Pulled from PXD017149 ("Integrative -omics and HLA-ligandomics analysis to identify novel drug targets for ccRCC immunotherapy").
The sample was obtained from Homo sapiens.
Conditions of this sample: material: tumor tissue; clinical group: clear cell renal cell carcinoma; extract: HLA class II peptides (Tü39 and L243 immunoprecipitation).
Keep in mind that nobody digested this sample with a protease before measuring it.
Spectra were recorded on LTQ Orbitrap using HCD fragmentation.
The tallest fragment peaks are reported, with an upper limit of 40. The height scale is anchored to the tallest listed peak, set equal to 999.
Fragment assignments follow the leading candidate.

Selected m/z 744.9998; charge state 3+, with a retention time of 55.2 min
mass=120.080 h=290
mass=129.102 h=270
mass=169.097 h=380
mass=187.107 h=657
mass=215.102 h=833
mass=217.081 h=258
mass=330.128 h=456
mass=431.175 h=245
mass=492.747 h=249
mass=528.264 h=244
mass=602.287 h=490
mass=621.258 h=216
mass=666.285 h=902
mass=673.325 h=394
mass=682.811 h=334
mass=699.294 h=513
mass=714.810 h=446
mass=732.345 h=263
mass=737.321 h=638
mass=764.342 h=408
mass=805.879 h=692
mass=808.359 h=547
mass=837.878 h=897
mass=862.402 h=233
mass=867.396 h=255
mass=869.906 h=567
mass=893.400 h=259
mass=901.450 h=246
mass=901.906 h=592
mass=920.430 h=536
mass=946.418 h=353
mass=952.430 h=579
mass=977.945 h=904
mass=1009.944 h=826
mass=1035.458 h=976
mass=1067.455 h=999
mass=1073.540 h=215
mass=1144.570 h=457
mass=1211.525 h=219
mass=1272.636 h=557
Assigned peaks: y5+ at 666.285 | y6+ +A at 737.321 | y7+ +A at 808.359 | y12++ at 714.810 | y13++ +V at 764.342 | y14++ +F at 837.878 | y15++ +Q at 901.906 | y16++ +T at 952.430 | y17++ +D at 1009.944 | y18++ +D at 1067.455 | b2+ +VD at 215.102 | b3+ +D at 330.128 | b4+ +T at 431.175 | y5-CH4SO+ at 602.287 | y6-CH4SO+ at 673.325 | y9-CH4SO+ at 946.418 | y12-CH4SO++ at 682.811 | y13-CH4SO++ at 732.345 | y14-CH4SO++ at 805.879 | y15-CH4SO++ at 869.906 | y15-NH3++ at 893.400 | y16-CH4SO++ at 920.430 | y17-CH4SO++ at 977.945 | y18-CH4SO++ at 1035.458 | a2+ at 187.107 | int. DT at 217.081 | imm. F at 120.080
Proposed peptides:
1. VDDTQFVRFDSDAASQRM(+15.99)E (very strong)
PTMs: oxidation on M18 | Precursor error: +1.0 ppm | Intensity explained: 79% | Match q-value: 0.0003 | From protein: HLA class I histocompatibility antigen, A alpha chain (HLA-A, P04439) | Residues: 52-70 | Measured neutral mass: 2231.978 Da | Order not shown by the fragments: R8-D12, S15-E19